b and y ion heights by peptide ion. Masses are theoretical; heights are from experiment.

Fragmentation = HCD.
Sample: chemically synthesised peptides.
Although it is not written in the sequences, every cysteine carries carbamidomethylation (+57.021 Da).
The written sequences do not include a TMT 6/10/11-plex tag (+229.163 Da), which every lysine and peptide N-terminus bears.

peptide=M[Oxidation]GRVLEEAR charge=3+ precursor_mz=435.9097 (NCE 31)
175.119;27.1 y1
246.156;100.0 y2
295.668;8.3 b3(2+)
309.166;2.1 y5(2+)
375.199;18.8 y3
377.206;2.1 b1
401.744;2.1 b5(2+)
436.751;4.2 y7(2+)
465.262;45.8 y8(2+)
466.265;14.6 b6(2+)
504.241;35.4 y4
530.787;37.5 b7(2+)
566.305;8.3 b8(2+)
617.325;27.1 y5
716.394;18.8 y6

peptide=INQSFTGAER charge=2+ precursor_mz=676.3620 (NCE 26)
175.119;100.0 y1
304.162;6.0 y2
343.254;68.0 b1
432.220;7.0 y4
457.297;19.0 b2
533.268;7.0 y5
585.356;22.0 b3
672.388;13.0 b4
767.368;19.0 y7
819.456;28.0 b5
895.427;15.0 y8
920.504;25.0 b6
977.525;12.0 b7
1009.470;90.0 y9
1048.562;30.0 b8
1177.605;70.0 b9

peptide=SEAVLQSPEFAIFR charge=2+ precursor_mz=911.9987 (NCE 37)
175.119;52.8 y1
317.202;32.1 b1
322.187;13.2 y2
435.271;7.6 y3
446.245;73.6 b2
506.309;9.4 y4
517.282;100.0 b3
616.350;98.1 b4
653.377;34.0 y5
729.434;52.8 b5
782.420;1.9 y6
857.493;43.4 b6
879.472;26.4 y7
944.525;32.1 b7
966.504;24.5 y8
1094.563;20.8 y9
1170.620;9.4 b9
1207.647;30.2 y10
1306.715;11.3 y11
1317.689;3.8 b10
1377.753;15.1 y12
1388.726;3.8 b11
1506.795;7.6 y13

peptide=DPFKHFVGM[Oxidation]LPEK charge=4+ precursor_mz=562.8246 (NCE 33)
301.689;36.0 y3(2+)
345.197;34.0 b1
358.231;2.0 y4(2+)
361.883;33.0 b5(3+)
376.276;29.0 y1
410.906;23.0 b6(3+)
442.250;1.0 b2
443.929;11.0 b7(3+)
462.936;50.0 b8(3+)
473.792;34.0 b4(2+)
505.318;25.0 y2
511.948;46.0 b9(3+)
542.321;57.0 b5(2+)
549.642;2.0 b10(3+)
602.371;100.0 y3
615.855;17.0 b6(2+)
665.390;8.0 b7(2+)
693.900;18.0 b8(2+)
715.455;6.0 y4
767.418;12.0 b9(2+)
823.960;2.0 b10(2+)
919.512;2.0 y6

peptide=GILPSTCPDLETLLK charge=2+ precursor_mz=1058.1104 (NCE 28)
287.192;4.3 b1
376.276;25.7 y1
400.276;32.9 b2
489.360;11.4 y2
513.360;100.0 b3
602.444;7.1 y3
610.413;1.4 b4
697.445;5.7 b5
703.492;12.9 y4
798.492;10.0 b6
801.934;15.7 y12(2+)
832.534;4.3 y5
858.476;10.0 y13(2+)
945.618;21.4 y6
958.523;17.1 b7
1157.698;18.6 y8
1170.603;15.7 b9
1317.729;7.1 y9
1412.729;4.3 b11
1418.776;2.9 y10
1505.808;4.3 y11
1602.861;32.9 y12
1626.861;4.3 b13
1715.945;4.3 y13
1739.945;4.3 b14

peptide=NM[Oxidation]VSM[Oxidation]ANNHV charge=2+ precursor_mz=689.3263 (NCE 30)
255.145;86.0 y2
344.213;8.0 b1
369.188;21.0 y3
483.231;11.0 y4
491.249;9.0 b2
554.268;9.0 y5
590.317;23.0 b3
630.787;100.0 b9(2+)
677.349;12.0 b4
788.336;5.0 y7
824.384;11.0 b5
895.422;11.0 b6
1009.464;15.0 b7
1123.507;39.0 b8

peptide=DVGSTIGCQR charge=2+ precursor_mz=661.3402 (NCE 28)
175.119;50.0 y1
303.178;10.0 y2
345.197;100.0 b1
444.266;53.0 b2
501.287;13.0 b3
520.230;21.0 y4
588.319;16.0 b4
633.314;15.0 y5
689.367;40.0 b5
734.361;11.0 y6
802.451;44.0 b6
821.393;10.0 y7
859.472;21.0 b7
878.415;42.0 y8
977.483;48.0 y9
1019.503;14.0 b8
1147.562;12.0 b9

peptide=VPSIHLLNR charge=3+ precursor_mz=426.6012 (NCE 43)
175.119;34.0 y1
289.162;9.0 y2
326.698;5.0 y5(2+)
329.239;100.0 b1
402.246;26.0 y3
426.291;9.0 b2
495.321;15.0 b7(2+)
513.323;47.0 b3
515.330;48.0 y4
626.407;20.0 b4
652.389;13.0 y5

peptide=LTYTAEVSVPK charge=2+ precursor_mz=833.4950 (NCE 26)
343.254;17.0 b1
376.276;4.0 y1
444.302;9.0 b2
473.328;100.0 y2
572.397;9.0 y3
607.365;9.0 b3
659.429;20.0 y4
708.413;11.0 b4
758.497;12.0 y5
779.450;10.0 b5
887.540;8.0 y6
908.493;21.0 b6
958.577;10.0 y7
1007.561;21.0 b7
1059.625;10.0 y8
1094.593;19.0 b8
1193.661;22.0 b9
1222.688;6.0 y9
1323.736;11.0 y10

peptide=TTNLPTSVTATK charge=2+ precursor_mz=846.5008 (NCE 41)
331.218;28.0 b1
376.276;30.0 y1
432.266;29.0 b2
477.323;25.0 y2
517.308;1.0 y8(2+)
546.308;100.0 b3
548.361;19.0 y3
649.408;25.0 y4
659.393;37.0 b4
748.477;7.0 y5
756.445;2.0 b5
835.509;8.0 y6
857.493;6.0 b6
936.556;5.0 y7
944.525;7.0 b7
1033.609;22.0 y8
1043.593;3.0 b8
1144.641;2.0 b9
1146.693;2.0 y9
1215.678;1.0 b10